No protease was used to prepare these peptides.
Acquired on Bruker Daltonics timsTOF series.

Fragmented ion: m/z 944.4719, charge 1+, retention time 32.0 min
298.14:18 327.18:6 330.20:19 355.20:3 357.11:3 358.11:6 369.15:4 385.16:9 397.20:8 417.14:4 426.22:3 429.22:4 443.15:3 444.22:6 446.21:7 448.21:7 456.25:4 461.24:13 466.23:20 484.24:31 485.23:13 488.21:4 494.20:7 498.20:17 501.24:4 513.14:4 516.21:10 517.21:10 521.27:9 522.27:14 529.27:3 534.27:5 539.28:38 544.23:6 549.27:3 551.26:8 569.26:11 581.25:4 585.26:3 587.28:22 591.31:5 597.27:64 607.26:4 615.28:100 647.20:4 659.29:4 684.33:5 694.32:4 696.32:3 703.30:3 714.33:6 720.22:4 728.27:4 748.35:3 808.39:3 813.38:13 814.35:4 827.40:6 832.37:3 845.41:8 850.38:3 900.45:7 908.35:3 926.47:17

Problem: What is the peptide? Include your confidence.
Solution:
1. VPAESMPTL: 99%

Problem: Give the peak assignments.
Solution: int. PAE at 298.14, y3 at 330.20, b4 at 397.20, a5 at 456.25, y4 at 461.24, b5-H2O at 466.23, b5 at 484.24, b5 isotope at 485.23, int. PAESM at 516.21, a6 at 587.28, b6-H2O at 597.27, b6 at 615.28, y6-H2O at 659.29, b7-H2O at 694.32, y7 at 748.35, b8 at 813.38, y8-H2O at 827.40, y8 at 845.41, parent-H2O at 926.47

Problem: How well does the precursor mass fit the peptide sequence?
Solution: The deviation from the calculated m/z of 944.4757 is -4.1 ppm.

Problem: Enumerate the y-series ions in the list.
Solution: y3, y4, y7 and y8.

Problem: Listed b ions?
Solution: b4, b5, b6 and b8.

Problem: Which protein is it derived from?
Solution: Lysine-specific demethylase 3B (KDM3B, Q7LBC6), residues 593 to 601.